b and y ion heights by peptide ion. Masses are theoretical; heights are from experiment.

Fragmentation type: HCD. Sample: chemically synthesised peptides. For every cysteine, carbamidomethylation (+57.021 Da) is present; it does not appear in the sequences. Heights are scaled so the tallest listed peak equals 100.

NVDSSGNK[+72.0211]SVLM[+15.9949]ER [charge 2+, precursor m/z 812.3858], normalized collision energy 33
175.119: I = 86 y1
214.119: I = 83 b2
451.197: I = 32 y3
564.281: I = 29 y4
663.349: I = 52 y5
750.381: I = 100 y6
950.498: I = 40 y7
1121.562: I = 43 y9
1208.594: I = 92 y10
1295.626: I = 38 y11
1410.653: I = 85 y12

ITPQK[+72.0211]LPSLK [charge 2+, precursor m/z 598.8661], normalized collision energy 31
147.113: I = 19 y1
215.139: I = 13 b2
260.197: I = 5 y2
312.192: I = 2 b3
320.687: I = 1 b5^2+
443.274: I = 3 y7^2+
444.282: I = 18 y4
491.800: I = 100 y8^2+
542.324: I = 4 y9^2+
557.366: I = 13 y5
640.366: I = 1 b5
757.482: I = 16 y6
885.540: I = 9 y7
937.535: I = 1 b8
982.593: I = 33 y8
1083.641: I = 2 y9

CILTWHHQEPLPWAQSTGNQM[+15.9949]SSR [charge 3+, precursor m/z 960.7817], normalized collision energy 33
175.119: I = 44 y1
349.183: I = 18 y3
733.328: I = 63 y13^2+
795.341: I = 28 y7
896.389: I = 36 y8
983.421: I = 91 y9
1111.480: I = 47 y10
1182.517: I = 100 y11
1368.596: I = 22 y12
1465.649: I = 54 y13

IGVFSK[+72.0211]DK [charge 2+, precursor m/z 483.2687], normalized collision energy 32
147.113: I = 6 y1
171.113: I = 44 b2
262.140: I = 9 y2
270.181: I = 11 b3
348.682: I = 3 y5^2+
398.216: I = 3 y6^2+
417.250: I = 1 b4
462.256: I = 14 y3
504.282: I = 1 b5
549.288: I = 45 y4
696.356: I = 78 y5
795.425: I = 27 y6
819.425: I = 1 b7
852.446: I = 100 y7

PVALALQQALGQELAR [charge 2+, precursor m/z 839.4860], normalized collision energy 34
175.119: I = 34 y1
197.128: I = 54 b2
246.156: I = 7 y2
268.166: I = 100 b3
359.240: I = 10 y3
381.250: I = 30 b4
452.287: I = 38 b5
488.283: I = 5 y4
565.371: I = 11 b6
616.341: I = 3 y5
673.363: I = 37 y6
693.429: I = 3 b7
786.447: I = 23 y7
821.488: I = 4 b8
857.484: I = 39 y8
892.525: I = 4 b9
985.543: I = 49 y9
1113.601: I = 64 y10
1226.685: I = 65 y11
1297.722: I = 57 y12
1410.806: I = 24 y13
1481.844: I = 29 y14
1580.912: I = 2 y15

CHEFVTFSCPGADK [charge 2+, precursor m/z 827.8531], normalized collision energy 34
147.113: I = 21 y1
262.140: I = 40 y2
298.097: I = 100 b2
333.177: I = 8 y3
427.139: I = 59 b3
487.251: I = 79 y5
574.208: I = 22 b4
647.282: I = 14 y6
673.276: I = 11 b5
734.314: I = 19 y7
747.838: I = 6 y13^2+
881.382: I = 17 y8
982.430: I = 30 y9
1081.498: I = 20 y10
1228.567: I = 22 y11
1357.609: I = 15 y12

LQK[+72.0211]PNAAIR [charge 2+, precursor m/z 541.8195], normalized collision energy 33
175.119: I = 6 y1
242.150: I = 17 b2
288.203: I = 1 y2
321.190: I = 4 y6^2+
359.240: I = 2 y3
421.248: I = 9 y7^2+
430.277: I = 2 y4
442.266: I = 14 b3
485.277: I = 2 y8^2+
544.320: I = 5 y5
641.373: I = 100 y6
795.436: I = 1 b7
841.489: I = 46 y7
969.548: I = 2 y8

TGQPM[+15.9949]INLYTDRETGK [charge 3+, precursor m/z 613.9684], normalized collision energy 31
147.113: I = 59 y1
159.076: I = 51 b2
204.134: I = 6 y2
287.135: I = 21 b3
295.666: I = 2 y5^2+
305.182: I = 6 y3
353.180: I = 1 y6^2+
384.188: I = 5 b4
403.704: I = 1 y7^2+
485.235: I = 16 y8^2+
531.223: I = 2 b5
541.777: I = 7 y9^2+
590.326: I = 15 y5
598.799: I = 10 y10^2+
655.341: I = 20 y11^2+
728.859: I = 7 y12^2+
758.350: I = 9 b7
768.362: I = 5 b13^2+
777.385: I = 100 y13^2+
806.400: I = 19 y7
818.885: I = 3 b14^2+
841.414: I = 1 y14^2+
847.396: I = 1 b15^2+
969.464: I = 18 y8

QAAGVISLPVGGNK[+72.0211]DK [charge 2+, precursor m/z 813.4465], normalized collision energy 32
147.113: I = 19 y1
200.103: I = 17 b2
271.140: I = 19 b3
328.162: I = 21 b4
427.230: I = 20 b5
540.314: I = 6 b6
576.299: I = 6 y4
627.346: I = 1 b7
633.320: I = 5 y5
690.342: I = 29 y6
789.410: I = 9 y7
886.463: I = 100 y8
999.547: I = 17 y9
1086.579: I = 38 y10
1199.663: I = 30 y11
1298.731: I = 2 y12
1355.753: I = 15 y13
1426.790: I = 5 y14

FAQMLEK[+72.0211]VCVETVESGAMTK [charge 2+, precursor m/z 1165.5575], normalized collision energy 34
147.113: I = 57 y1
347.171: I = 100 b3
594.292: I = 47 y6
723.334: I = 50 y7
1052.493: I = 56 y10

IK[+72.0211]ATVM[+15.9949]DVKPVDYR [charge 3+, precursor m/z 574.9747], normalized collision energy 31
175.119: I = 11 y1
314.207: I = 20 b2
325.169: I = 2 y5^2+
338.182: I = 100 y2
366.702: I = 3 b6^2+
385.245: I = 6 b3
389.216: I = 2 y6^2+
438.751: I = 4 y7^2+
453.209: I = 4 y3
486.292: I = 2 b4
496.264: I = 2 y8^2+
552.278: I = 3 y4
569.782: I = 4 y9^2+
585.361: I = 5 b5
649.330: I = 44 y5
669.840: I = 9 y11^2+
693.371: I = 3 b12^2+
705.358: I = 30 y12^2+
732.396: I = 2 b6
777.425: I = 12 y6
805.416: I = 13 y13^2+
847.423: I = 6 b7
876.494: I = 8 y7
946.491: I = 1 b8
991.521: I = 3 y8
1138.556: I = 2 y9

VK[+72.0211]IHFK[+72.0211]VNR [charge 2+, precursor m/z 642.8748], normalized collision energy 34
175.119: I = 18 y1
289.162: I = 9 y2
300.192: I = 74 b2
388.230: I = 10 y3
413.276: I = 15 b3
436.741: I = 56 y6^2+
449.263: I = 1 b6^2+
493.283: I = 22 y7^2+
550.335: I = 10 b4
588.346: I = 25 y4
593.341: I = 35 y8^2+
697.403: I = 7 b5
735.415: I = 73 y5
872.474: I = 100 y6
897.519: I = 8 b6
985.558: I = 84 y7
996.588: I = 4 b7
1110.631: I = 2 b8
1185.674: I = 5 y8

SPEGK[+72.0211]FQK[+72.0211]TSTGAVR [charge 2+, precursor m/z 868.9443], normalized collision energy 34
175.119: I = 100 y1
185.092: I = 32 b2
274.187: I = 25 y2
314.135: I = 20 b3
571.272: I = 15 b5
590.326: I = 27 y6
691.373: I = 34 y7
891.489: I = 42 y8
1019.548: I = 69 y9
1166.616: I = 90 y10
1423.754: I = 46 y12

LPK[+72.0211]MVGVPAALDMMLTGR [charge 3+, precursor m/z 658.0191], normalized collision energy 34
175.119: I = 29 y1
211.144: I = 5 b2
232.140: I = 14 y2
289.160: I = 3 y5^2+
333.188: I = 27 y3
411.260: I = 11 b3
446.272: I = 41 y4
447.760: I = 10 b8^2+
483.278: I = 6 b9^2+
518.797: I = 4 b10^2+
542.301: I = 10 b4
577.313: I = 57 y5
588.299: I = 11 y11^2+
641.369: I = 15 b5
698.391: I = 35 b6
708.353: I = 68 y6
797.459: I = 93 b7
823.380: I = 100 y7
936.464: I = 43 y8
965.549: I = 15 b9
1007.501: I = 37 y9
1036.586: I = 15 b10
1078.538: I = 30 y10
1175.591: I = 11 y11
1264.697: I = 5 b12